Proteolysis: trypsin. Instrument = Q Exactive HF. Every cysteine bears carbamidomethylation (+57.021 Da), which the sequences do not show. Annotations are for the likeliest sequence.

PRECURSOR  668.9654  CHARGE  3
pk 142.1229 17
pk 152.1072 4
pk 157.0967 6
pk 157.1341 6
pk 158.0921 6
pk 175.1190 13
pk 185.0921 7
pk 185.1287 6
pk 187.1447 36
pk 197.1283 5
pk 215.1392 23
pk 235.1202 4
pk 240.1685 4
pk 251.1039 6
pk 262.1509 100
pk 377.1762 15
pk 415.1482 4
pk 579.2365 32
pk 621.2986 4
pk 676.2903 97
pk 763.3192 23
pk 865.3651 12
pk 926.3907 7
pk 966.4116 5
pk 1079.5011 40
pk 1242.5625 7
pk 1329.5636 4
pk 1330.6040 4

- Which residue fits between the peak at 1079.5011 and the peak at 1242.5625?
  The residue matching the gap of 163.0614 is tyrosine (Y), residue mass 163.0633.

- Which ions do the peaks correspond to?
  157.0967 = int(SP-28), 158.0921 = y1-17, 175.1190 = y1, 185.0921 = int(SP), 187.1447 = a2, 197.1283 = b2-18, 215.1392 = b2, 251.1039 = int(YS), 262.1509 = y2, 377.1762 = y3, 415.1482 = int(PSDD), 579.2365 = y5, 676.2903 = y6, 763.3192 = y7, 926.3907 = y8, 1079.5011 = b9, 1242.5625 = b10

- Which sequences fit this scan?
  ITTTRFDEDYSPSDDSR [near certain]

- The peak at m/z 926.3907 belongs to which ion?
  m/z 926.3907 = y8; the last 8 residues (YSPSDDSR), charge 1+.

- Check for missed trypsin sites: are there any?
  1 left uncut: after R5.

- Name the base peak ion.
  You are looking at y2 at m/z 262.1509, which corresponds to the last 2 residues (SR), charge 1+.

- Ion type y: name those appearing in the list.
  y1, y2, y3, y5, y6, y7 and y8.